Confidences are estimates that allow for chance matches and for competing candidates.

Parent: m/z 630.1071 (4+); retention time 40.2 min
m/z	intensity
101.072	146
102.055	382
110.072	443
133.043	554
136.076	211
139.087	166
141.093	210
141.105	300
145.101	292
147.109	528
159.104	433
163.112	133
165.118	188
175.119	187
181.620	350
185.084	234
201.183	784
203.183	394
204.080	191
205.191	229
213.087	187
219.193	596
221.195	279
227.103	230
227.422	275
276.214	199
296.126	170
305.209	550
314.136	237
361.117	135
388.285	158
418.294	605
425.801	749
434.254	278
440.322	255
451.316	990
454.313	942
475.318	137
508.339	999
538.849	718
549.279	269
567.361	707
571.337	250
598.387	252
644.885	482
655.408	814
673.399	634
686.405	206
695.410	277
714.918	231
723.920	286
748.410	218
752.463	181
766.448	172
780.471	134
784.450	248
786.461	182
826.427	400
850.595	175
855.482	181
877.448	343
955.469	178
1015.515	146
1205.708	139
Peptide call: unknown

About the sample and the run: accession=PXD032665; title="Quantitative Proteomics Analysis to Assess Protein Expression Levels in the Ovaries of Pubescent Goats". Biological source: Capra hircus. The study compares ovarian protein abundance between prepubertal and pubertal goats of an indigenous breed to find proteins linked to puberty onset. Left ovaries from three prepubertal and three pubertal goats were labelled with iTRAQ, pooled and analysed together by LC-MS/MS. Conditions of this sample: strain: Anhui white goat; material: ovary; itraq mix: prepubertal and pubertal ovaries. Digestion of the proteins employed trypsin. Mass spectrometer used: Q Exactive HF.